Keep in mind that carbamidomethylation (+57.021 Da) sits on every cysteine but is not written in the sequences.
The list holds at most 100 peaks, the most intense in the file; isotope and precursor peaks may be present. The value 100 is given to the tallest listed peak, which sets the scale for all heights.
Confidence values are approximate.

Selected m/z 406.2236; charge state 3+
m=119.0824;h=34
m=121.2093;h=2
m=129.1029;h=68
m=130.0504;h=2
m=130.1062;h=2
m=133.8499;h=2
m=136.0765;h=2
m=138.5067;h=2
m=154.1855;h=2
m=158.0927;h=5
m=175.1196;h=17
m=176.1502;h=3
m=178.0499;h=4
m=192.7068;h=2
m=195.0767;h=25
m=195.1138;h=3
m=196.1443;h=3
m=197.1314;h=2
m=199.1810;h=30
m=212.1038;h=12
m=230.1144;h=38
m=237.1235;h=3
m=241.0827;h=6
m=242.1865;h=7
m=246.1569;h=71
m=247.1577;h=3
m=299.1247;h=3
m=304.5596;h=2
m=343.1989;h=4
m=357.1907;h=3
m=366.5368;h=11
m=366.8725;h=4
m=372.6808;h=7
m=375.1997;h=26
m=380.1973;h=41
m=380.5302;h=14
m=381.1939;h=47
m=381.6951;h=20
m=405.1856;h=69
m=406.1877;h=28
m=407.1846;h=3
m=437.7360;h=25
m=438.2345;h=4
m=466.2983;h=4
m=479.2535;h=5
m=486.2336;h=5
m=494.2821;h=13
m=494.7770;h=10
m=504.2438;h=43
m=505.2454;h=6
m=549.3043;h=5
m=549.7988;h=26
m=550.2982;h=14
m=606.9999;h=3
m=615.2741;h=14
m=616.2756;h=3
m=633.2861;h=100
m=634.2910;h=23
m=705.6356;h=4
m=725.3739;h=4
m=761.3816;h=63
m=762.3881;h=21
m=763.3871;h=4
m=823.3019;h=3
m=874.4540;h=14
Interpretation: TQLLKEEEAR (99%)
Modifications: none | Calculated mass: 1215.6459 Da | Precursor mass error: +2.5 ppm | Residues the ladder does not order: T1-Q2
Ions assigned: 175.1196: y1+ +R; 246.1569: y2+ +A; 375.1997: y3+ +E; 504.2438: y4+ +E; 633.2861: y5+ +E; 761.3816: y6+ +K; 381.1939: y6++; 437.7360: y7++ +L; 494.2821: y8++ +L; 230.1144: b2+ +TQ; 343.1989: b3+ +L; 158.0927: y1-NH3+; 357.1907: y3-H2O+; 486.2336: y4-H2O+; 615.2741: y5-H2O+; 372.6808: y6-NH3++; 549.3043: y9-H2O++; 549.7988: y9-NH3++; 212.1038: b2-H2O+; 242.1865: LK internal; 247.1577: y2+ isotope; 381.6951: y6++ isotope; 438.2345: y7++ isotope; 505.2454: y4+ isotope; 550.2982: y9-NH3++ isotope; 616.2756: y5-H2O+ isotope; 634.2910: y5+ isotope; 762.3881: y6+ isotope; 763.3871: y6+ 2nd isotope

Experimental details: The sample was sourced from Homo sapiens. MS/MS fragmentation: HCD.